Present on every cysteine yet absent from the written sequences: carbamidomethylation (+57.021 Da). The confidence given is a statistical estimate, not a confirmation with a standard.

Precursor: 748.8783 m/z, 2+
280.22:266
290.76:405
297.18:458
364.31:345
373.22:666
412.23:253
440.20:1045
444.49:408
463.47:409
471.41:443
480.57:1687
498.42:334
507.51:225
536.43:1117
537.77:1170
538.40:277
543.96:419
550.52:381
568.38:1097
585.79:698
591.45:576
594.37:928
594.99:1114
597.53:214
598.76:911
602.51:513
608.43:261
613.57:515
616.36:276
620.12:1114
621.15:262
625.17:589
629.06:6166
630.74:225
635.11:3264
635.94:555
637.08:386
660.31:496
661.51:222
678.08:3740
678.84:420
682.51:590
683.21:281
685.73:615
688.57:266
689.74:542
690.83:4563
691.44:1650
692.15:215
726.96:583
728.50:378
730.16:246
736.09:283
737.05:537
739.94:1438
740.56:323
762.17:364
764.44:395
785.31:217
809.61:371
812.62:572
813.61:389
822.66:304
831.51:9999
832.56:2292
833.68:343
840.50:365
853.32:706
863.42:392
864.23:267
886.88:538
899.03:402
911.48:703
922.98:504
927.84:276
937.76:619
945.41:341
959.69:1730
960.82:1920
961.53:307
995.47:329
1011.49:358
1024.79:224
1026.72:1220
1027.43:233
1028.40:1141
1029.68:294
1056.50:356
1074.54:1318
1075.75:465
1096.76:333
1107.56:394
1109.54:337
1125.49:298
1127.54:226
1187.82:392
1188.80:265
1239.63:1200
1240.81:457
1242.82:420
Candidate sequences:
1. AAS(ph)IDKPVVYTPR: very high
PTMs: phosphorylation on S3
Molecular formula: C64H106N17O22P
Precursor mass error: -1.0 ppm
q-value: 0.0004
Precursor neutral mass: 1495.742 Da
Stretches of unproven order: P7-V8, T11-R13
Explained peaks:
373.22: y3
440.20: b5-98
480.57: y8(2+)
536.43: y4
537.77: y9(2+)
568.38: b6-98
594.37: y10(2+)
629.06: y11-98(2+)
635.11: y5
635.94: y5 13C
678.08: y11(2+)
739.94: p-18(2+)
764.44: b8-98
831.51: y7
832.56: y7 13C
863.42: b9-98
864.23: b9-98 13C
959.69: y8
961.53: b9
1026.72: b10-98
1074.54: y9
1107.56: b10-17
1127.54: b11-98

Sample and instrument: The study asks which phosphorylation events depend on the kinase TAR1 in Chlamydomonas reinhardtii under photoautotrophic nitrogen-deficient conditions with air containing 5% CO2. Wild type, the tar1-1 mutant and a third line (C1, probably a complemented line) were sampled at 0, 0.5 and 6 h, with four replicates each, for phosphoproteomics. The sample: organism: Chlamydomonas reinhardtii; material: cells; genotype: wild type; medium: photoautotrophic, nitrogen-deficient, air with 5% CO2. Proteolysis: trypsin. The mass spectrometer was LTQ Orbitrap. Fragment tolerance: 0.5 m/z.